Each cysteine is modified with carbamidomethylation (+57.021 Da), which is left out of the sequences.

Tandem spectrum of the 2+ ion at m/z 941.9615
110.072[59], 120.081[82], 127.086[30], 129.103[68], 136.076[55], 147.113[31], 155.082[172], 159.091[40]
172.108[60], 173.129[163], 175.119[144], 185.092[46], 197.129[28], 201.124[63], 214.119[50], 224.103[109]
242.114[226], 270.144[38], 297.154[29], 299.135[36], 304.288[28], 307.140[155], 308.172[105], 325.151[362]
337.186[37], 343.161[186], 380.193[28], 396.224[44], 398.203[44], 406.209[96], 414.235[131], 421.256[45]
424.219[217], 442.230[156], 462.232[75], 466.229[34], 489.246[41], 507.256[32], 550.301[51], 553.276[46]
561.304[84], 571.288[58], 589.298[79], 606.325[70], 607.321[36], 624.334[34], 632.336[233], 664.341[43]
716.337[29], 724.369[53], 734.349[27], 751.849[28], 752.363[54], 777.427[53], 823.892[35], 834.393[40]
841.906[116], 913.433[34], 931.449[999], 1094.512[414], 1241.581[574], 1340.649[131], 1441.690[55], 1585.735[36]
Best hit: SLPGSTVFYPSDAVSAER
Confidence: 99%
Other possibilities: none close
Elemental formula: C83H127N21O29; Calculated mass: 1881.9109 Da; Precursor mass error: -1.3 ppm; Intensity explained: 70%; Cleavages seen: 11 of 17; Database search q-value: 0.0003; Observed mass: 1881.908 Da
Assignments: {"175.119": "y(1)", "462.232": "y(4)", "561.304": "y(5)", "632.336": "y(6)", "834.393": "y(8)", "931.449": "y(9)", "466.229": "y(9)(2+)", "1094.512": "y(10)", "1241.581": "y(11)", "1340.649": "y(12)", "1441.690": "y(13)", "841.906": "y(16)(2+)", "201.124": "b(2)", "442.230": "b(5)", "913.433": "y(9)-18", "337.186": "b(4)-18", "424.219": "b(5)-18", "624.334": "b(7)-18", "173.129": "a(2)", "414.235": "a(5)", "127.086": "internal-PG-28", "155.082": "internal-PG", "185.092": "internal-PS", "224.103": "internal-PGS-18", "242.114": "internal-PGS", "343.161": "internal-PGST", "589.298": "internal-PGSTVF", "120.081": "immonium F", "136.076": "immonium Y"}

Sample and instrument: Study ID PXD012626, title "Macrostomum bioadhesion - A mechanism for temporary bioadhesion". The material is from Macrostomum lignano. Conditions of this sample: strain: DV1. Proteolytic enzyme: trypsin. The mass spectrometer used was Q Exactive, with HCD as the fragmentation method.